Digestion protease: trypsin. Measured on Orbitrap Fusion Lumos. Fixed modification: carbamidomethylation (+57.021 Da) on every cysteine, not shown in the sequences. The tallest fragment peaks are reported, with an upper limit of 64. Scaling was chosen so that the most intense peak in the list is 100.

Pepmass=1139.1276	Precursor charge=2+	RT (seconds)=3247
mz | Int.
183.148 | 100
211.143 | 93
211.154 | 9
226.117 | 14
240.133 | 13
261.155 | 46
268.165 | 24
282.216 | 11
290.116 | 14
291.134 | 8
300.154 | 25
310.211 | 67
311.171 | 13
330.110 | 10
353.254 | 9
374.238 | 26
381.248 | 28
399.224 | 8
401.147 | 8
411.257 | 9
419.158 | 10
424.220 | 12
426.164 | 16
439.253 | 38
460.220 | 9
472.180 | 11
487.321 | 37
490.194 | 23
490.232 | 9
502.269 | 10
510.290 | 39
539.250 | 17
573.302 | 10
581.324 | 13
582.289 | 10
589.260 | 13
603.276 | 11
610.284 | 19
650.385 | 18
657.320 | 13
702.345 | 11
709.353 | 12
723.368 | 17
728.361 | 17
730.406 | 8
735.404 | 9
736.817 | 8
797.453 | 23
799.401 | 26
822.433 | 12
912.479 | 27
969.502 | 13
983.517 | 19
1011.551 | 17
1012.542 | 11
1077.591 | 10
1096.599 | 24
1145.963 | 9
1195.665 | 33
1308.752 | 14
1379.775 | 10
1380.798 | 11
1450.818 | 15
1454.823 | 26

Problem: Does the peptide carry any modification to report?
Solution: Yes; oxidation on M8.

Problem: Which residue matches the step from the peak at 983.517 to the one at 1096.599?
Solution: They sit 113.082 apart, and that matches leucine or isoleucine (L/I) (residue mass 113.084).

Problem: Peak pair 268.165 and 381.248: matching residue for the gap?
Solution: With a residue mass of 113.084, leucine or isoleucine (L/I) matches the gap of 113.083.

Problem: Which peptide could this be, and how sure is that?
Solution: AVPIVEAM[Oxidation]AAIVLADFYLINK
Conf.: confident, 98%

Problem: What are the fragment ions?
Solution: 261.155 [y2], 268.165 [b3], 290.116 [internal AM[Oxidation]A], 300.154 [internal VEA], 310.211 [internal VPI], 353.254 [a4], 374.238 [y3], 381.248 [b4], 399.224 [internal VLAD], 419.158 [internal EAM[Oxidation]A], 424.220 [internal FYL], 426.164 [internal DFY], 439.253 [internal PIVE], 487.321 [y4], 510.290 [internal PIVEA], 539.250 [internal DFYL], 650.385 [y5], 657.320 [internal PIVEAM[Oxidation]], 797.453 [y6], 912.479 [y7], 969.502 [b10], 983.517 [y8], 1096.599 [y9], 1195.665 [y10], 1308.752 [y11], 1379.775 [y12], 1450.818 [y13]